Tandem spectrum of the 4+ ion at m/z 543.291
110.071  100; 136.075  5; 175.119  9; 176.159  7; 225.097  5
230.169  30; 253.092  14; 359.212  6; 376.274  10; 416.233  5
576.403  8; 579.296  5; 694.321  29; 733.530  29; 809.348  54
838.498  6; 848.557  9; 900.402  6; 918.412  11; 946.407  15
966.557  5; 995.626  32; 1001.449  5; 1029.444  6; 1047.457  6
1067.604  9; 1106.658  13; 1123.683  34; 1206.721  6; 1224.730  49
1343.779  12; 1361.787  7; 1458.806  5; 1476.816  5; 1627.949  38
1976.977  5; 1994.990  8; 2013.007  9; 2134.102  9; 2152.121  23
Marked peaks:
y1 +K[TMT6plex]: 376.274
y2 +K[TMT6plex]: 733.530
y3 +D: 848.557
y4 +F: 995.626
y5 +Q: 1123.683
y6 +T: 1224.730
y7 +H: 1361.787
y8 +D: 1476.816
b1 +[TMT6plex]-E: 359.212
b2 +G: 416.233
b3 +Y: 579.296
b4 +D: 694.321
b5 +D: 809.348
b6 +H: 946.407
b7 +T: 1047.457
y5-NH3: 1106.658
y6-H2O: 1206.721
y7-H2O: 1343.779
y8-H2O: 1458.806
b7-H2O: 1029.444
a6: 918.412
int. DH-CO: 225.097
int. DH: 253.092
imm. H: 110.071
imm. Y: 136.075
intact tag: 230.169
Hits: {"[TMT6plex]-EGYDDHTQFDK[TMT6plex]K[TMT6plex]": "firm"}
Mods: a TMT 6/10/11-plex tag on the N-terminus, a TMT 6/10/11-plex tag on K11 and a TMT 6/10/11-plex tag on K12
Formula: C88[13C]12H151N20[15N]3O30
Explained intensity: 78%
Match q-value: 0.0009
Taxon: Nematostella vectensis
Precursor neutral mass: 2169.135 Da
Residues the ladder does not order: none

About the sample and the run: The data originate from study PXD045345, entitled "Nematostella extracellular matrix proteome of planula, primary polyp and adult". The material is from Nematostella vectensis. Proteolysis: trypsin. Spectra were acquired on Q Exactive.